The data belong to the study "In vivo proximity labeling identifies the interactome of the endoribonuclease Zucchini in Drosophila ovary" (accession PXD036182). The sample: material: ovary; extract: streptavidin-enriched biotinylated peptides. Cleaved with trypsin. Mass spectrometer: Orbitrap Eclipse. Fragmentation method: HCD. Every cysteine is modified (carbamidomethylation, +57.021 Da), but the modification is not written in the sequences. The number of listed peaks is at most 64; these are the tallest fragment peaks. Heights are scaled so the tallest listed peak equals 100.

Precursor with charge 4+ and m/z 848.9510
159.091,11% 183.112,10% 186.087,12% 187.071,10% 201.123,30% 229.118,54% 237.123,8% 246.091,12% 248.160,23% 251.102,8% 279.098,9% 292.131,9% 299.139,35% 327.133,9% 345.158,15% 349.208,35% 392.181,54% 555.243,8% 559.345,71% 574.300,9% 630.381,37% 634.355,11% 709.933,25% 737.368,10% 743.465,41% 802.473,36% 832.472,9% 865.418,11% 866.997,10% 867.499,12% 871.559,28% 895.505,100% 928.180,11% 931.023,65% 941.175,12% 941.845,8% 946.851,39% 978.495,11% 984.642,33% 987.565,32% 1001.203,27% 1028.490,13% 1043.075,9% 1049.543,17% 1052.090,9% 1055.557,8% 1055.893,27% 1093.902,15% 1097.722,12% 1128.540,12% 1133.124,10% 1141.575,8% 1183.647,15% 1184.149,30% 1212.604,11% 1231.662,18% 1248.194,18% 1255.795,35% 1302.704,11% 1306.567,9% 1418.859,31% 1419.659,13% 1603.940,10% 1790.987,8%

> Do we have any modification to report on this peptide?
No modification to report.

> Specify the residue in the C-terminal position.
K, that is, lysine.

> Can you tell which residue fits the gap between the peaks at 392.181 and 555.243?
Between the peaks lies a gap of 163.062, matching tyrosine (Y), for which the residue mass is 163.063.

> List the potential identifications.
IDYYGGMVKTYQLAGEGQYGTLLKLAPITTK (confidence 0.99)

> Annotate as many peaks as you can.
internal GQ 186.087 | internal GE 187.071 | a2 201.123 | b2 229.118 | internal GGM 246.091 | y2 248.160 | internal DY-CO 251.102 | internal DY 279.098 | internal YQ 292.131 | internal YY-CO 299.139 | internal YY 327.133 | internal GGMV 345.158 | y3 349.208 | b3 392.181 | b4 555.243 | y5 559.345 | y6 630.381 | y13²⁺ 709.933 | y7 743.465 | y15²⁺ 802.473 | y16²⁺ 866.997 | y16²⁺ isotope 867.499 | y8 871.559 | y17²⁺ 895.505 | y18²⁺ 931.023 | y27³⁺ 946.851 | y9 984.642 | y19²⁺ 987.565 | y28³⁺ 1001.203 | y20-NH3²⁺ 1043.075 | y29³⁺ 1055.557 | y29³⁺ isotope 1055.893 | y30³⁺ 1093.902 | y10 1097.722 | b10 1128.540 | y21²⁺ 1133.124 | y22²⁺ 1183.647 | y22²⁺ isotope 1184.149 | y12 1255.795 | y13 1418.859 | b12 1419.659 | y15 1603.940

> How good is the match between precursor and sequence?
Referenced to the computed m/z of 848.9507, the error is +0.3 ppm.

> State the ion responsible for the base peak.
m/z 895.505 = y17²⁺; the last 17 residues (GEGQYGTLLKLAPITTK), charge 2+.